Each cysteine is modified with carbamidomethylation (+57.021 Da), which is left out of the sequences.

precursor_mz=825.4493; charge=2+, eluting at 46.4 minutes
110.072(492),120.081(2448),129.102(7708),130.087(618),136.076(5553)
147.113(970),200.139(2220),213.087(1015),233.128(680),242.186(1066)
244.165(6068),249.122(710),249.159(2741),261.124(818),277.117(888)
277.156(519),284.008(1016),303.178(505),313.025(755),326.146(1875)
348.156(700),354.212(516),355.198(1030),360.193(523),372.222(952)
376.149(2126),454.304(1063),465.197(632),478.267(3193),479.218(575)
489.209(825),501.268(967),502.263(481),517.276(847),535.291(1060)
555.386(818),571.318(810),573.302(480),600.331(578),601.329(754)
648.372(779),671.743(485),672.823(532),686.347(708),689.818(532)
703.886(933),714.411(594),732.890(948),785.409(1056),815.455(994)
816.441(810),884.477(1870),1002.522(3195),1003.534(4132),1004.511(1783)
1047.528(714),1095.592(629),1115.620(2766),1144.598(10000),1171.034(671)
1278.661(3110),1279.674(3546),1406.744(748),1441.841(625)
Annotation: 147.113 (y1), 244.165 (y2), 501.268 (y4), 600.331 (y5), 1002.522 (y9), 1115.620 (y10), 703.886 (y12++), 372.222 (b3), 535.291 (b4), 648.372 (b5), 1278.661 (b11), 1406.744 (b12), 129.102 (y1-H2O), 130.087 (y1-NH3), 354.212 (b3-H2O), 355.198 (b3-NH3), 517.276 (b4-H2O), 816.441 (p-H2O++), 136.076 (imm. Y), 1279.674 (b11 M+1)
Interpretation: [Carbamyl]-SLKYLGMTLVEQPK, probability 0.99
Modifications: carbamylation on the N-terminus | Error: -1.1 ppm | Explained intensity: 43% | Bond coverage: 9 of 13 | Source protein: Low density lipoprotein receptor adapter protein 1 (LDLRAP1, Q5SW96) | Position in protein: 49-62 | Precursor neutral mass: 1648.884 Da | Residues the ladder does not order: S1-L2, G6-L9

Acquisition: The sample derives from Homo sapiens. The data were collected using HCD fragmentation.